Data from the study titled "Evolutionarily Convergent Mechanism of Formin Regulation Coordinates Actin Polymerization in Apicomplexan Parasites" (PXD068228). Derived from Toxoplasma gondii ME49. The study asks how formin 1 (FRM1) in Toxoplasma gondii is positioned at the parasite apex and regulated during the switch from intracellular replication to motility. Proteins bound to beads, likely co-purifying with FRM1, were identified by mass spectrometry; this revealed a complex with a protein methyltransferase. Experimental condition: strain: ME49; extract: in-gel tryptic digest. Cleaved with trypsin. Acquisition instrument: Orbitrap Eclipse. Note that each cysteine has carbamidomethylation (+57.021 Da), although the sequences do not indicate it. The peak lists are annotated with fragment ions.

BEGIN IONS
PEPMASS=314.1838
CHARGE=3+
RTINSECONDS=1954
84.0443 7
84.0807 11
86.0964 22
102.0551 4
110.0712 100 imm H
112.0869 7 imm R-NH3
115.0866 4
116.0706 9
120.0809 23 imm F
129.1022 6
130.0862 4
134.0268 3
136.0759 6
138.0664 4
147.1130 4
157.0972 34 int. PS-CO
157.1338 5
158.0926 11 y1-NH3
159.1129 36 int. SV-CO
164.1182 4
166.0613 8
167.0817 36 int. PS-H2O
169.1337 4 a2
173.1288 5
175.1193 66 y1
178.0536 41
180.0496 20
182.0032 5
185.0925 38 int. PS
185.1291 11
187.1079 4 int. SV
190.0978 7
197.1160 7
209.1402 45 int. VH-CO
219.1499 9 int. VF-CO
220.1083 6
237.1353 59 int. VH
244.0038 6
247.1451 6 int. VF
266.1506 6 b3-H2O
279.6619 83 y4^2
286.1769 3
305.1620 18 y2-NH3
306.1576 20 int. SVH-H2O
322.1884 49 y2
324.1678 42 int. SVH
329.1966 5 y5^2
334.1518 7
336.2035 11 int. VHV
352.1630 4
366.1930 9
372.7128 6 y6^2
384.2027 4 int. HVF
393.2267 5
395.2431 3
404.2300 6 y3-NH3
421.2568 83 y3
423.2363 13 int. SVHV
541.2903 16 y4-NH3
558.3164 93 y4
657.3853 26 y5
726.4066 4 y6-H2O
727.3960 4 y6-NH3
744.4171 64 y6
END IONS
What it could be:
#1 VPSVHVFR (prob. 99%)
Mods: none
Precursor mass error: +0.6 ppm
Bonds covered: 6 of 7
From protein: Inner membrane complex protein IMC2A (IMC2A, S8G6H2)
Species: Toxoplasma gondii
Observed mass: 939.530 Da